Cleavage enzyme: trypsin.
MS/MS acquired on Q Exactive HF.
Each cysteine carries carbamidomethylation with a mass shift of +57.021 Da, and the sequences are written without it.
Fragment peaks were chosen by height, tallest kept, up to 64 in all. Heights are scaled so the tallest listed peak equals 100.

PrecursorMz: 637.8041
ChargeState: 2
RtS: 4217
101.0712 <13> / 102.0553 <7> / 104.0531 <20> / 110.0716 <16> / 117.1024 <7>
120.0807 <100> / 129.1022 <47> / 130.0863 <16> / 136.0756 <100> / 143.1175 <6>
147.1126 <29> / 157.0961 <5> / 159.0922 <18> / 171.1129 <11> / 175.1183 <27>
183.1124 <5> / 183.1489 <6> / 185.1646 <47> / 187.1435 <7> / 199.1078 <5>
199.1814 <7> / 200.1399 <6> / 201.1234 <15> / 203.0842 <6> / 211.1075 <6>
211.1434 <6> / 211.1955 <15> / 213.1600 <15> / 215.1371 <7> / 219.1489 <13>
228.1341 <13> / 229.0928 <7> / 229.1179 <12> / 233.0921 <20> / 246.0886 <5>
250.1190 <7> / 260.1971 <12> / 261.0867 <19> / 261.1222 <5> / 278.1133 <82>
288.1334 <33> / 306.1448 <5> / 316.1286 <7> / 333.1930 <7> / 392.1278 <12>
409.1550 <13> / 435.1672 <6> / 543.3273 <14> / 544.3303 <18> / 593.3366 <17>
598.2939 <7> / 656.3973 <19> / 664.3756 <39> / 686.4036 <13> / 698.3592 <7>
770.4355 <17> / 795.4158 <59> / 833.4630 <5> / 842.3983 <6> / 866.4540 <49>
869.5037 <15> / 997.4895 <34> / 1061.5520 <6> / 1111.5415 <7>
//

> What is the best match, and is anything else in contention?
YNMAMAFTGIR
Estimated confidence: almost certain
Not ruled out: none close

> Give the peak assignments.
175.1183 y1
593.3366 y5
664.3756 y6
795.4158 y7
866.4540 y8
997.4895 y9
1111.5415 y10
278.1133 b2
409.1550 b3
261.0867 b2-NH3
392.1278 b3-NH3
250.1190 a2
143.1175 internal-GI-CO
171.1129 internal-GI
203.0842 internal-MA
246.0886 internal-NM
288.1334 internal-FTG-H2O
306.1448 internal-FTG
104.0531 immonium M
120.0807 immonium F
136.0756 immonium Y